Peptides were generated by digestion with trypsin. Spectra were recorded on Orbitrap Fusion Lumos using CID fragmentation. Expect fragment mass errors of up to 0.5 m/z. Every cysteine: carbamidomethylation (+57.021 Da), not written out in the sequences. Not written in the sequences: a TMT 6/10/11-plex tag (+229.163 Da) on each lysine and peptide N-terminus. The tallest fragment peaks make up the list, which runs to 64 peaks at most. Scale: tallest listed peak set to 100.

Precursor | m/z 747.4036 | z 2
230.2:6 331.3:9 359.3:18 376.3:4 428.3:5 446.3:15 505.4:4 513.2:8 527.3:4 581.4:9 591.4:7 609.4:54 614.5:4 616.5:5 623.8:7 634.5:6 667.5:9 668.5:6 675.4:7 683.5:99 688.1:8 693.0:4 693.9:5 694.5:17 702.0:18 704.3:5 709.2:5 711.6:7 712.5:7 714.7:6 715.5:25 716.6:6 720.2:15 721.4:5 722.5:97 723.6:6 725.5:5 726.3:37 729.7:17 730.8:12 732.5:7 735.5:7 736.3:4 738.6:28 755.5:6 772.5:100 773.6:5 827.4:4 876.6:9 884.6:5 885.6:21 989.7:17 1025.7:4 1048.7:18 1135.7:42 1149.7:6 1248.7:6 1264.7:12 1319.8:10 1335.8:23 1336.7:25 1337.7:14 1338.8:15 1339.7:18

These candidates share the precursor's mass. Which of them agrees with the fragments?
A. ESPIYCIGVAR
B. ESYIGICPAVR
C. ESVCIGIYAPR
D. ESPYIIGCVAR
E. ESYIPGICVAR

Option E.

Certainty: 0.99
Assigned peaks: 331.3 a1 | 359.3 b1 | 428.3 b2-H2O | 446.3 b2 | 505.4 y4 | 581.4 a3 | 591.4 b3-H2O | 609.4 b3 | 675.4 y6 | 694.5 a4 | 704.3 b4-H2O | 722.5 b4 | 723.6 b4 iso1 | 738.6 p-H2O²⁺ | 755.5 y7-NH3 | 772.5 y7 | 773.6 y7 iso1 | 876.6 b6 | 885.6 y8 | 989.7 b7 | 1048.7 y9 | 1135.7 y10 | 1149.7 b8 | 1248.7 b9 | 1319.8 b10